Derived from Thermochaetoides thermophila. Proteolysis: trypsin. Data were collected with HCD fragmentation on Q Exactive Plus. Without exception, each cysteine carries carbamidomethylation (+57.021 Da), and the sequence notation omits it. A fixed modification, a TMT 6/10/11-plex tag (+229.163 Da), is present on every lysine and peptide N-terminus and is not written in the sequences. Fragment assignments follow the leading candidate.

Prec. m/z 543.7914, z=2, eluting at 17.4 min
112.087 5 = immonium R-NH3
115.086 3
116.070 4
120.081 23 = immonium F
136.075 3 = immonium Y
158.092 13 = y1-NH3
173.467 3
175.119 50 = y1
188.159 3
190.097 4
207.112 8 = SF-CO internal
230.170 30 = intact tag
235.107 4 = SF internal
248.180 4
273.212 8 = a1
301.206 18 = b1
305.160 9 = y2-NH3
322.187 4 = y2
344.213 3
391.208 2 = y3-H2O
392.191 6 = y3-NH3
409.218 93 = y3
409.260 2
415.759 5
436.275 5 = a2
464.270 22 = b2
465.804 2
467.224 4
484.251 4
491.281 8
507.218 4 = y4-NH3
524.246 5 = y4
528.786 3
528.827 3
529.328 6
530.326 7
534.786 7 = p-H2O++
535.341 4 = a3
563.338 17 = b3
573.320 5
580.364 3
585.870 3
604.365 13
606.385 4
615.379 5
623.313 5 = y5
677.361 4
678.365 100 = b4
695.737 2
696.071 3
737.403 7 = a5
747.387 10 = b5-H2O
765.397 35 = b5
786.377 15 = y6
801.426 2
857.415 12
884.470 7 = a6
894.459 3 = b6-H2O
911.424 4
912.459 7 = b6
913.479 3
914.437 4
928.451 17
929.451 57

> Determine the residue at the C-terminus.
Arginine (R).

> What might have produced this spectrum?
AYVDSFR
Conf.: 0.99

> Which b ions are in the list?
b1, b2, b3, b4, b5 and b6.

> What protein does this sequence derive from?
Glucoamylase (CTHT_0002240, G0RZA2, Chaetomium thermophilum), residues 351 to 357.

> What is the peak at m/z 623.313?
m/z 623.313 is due to y5, that is, the last 5 residues (VDSFR), charge 1+.

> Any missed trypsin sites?
It has none.